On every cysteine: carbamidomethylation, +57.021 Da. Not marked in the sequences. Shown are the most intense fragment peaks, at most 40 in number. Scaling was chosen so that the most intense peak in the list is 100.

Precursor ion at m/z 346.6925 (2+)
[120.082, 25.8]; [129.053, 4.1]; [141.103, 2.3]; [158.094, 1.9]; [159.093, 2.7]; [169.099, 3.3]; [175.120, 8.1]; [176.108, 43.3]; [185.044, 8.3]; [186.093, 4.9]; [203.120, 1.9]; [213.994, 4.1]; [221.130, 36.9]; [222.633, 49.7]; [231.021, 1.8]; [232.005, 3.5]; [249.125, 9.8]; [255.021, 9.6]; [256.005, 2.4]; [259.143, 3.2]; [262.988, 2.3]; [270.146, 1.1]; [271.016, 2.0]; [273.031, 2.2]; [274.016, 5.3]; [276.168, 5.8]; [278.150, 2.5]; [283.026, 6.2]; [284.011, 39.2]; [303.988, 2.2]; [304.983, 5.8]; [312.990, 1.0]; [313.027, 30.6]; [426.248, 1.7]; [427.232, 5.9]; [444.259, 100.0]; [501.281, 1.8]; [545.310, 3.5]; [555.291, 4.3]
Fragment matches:
* 175.120 = y1
* 276.168 = y2
* 444.259 = y4
* 222.633 = y4++
* 545.310 = y5
* 249.125 = b2
* 158.094 = y1-NH3
* 259.143 = y2-NH3
* 426.248 = y4-H2O
* 427.232 = y4-NH3
* 221.130 = a2
* 141.103 = PA-CO internal
* 169.099 = PA internal
* 270.146 = TPA internal
* 120.082 = immonium F
Matches:
#1 FTPATR: 90%
Theoretical neutral mass: 691.3653 Da; Backbone bonds with an ion: 4 of 5; Neutral mass: 691.370 Da

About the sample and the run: organism=Homo sapiens. Fragmentation was done with HCD.